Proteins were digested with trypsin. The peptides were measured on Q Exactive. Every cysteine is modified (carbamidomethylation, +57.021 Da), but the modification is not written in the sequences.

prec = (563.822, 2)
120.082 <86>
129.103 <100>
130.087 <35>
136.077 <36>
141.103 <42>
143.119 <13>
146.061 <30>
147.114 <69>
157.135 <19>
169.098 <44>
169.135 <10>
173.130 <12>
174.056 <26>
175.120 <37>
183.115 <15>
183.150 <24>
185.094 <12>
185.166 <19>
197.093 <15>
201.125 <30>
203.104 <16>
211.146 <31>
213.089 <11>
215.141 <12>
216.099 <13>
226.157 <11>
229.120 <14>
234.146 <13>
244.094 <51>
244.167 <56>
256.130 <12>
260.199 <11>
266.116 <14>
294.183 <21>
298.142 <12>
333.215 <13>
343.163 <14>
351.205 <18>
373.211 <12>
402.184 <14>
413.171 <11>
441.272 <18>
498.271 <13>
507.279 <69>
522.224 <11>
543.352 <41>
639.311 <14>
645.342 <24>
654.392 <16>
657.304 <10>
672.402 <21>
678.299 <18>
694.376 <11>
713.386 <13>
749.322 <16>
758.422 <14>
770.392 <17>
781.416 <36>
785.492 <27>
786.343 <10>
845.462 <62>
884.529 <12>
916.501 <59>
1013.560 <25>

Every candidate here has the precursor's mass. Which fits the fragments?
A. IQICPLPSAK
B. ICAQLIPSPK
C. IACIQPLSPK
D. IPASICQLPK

D

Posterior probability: 0.99
Marked peaks: y1-H2O (129.103); y1-NH3 (130.087); y1 (147.114); a2 (183.150); b2 (211.146); y2-H2O (226.157); y2 (244.167); int PAS (256.130); b4-H2O (351.205); int ICQ (402.184); y9-H2O++ (498.271); y9++ (507.279); y5 (645.342); int PASICQ (657.304); y6 (758.422); b7 (770.392); y7 (845.462); y8 (916.501); y9 (1013.560)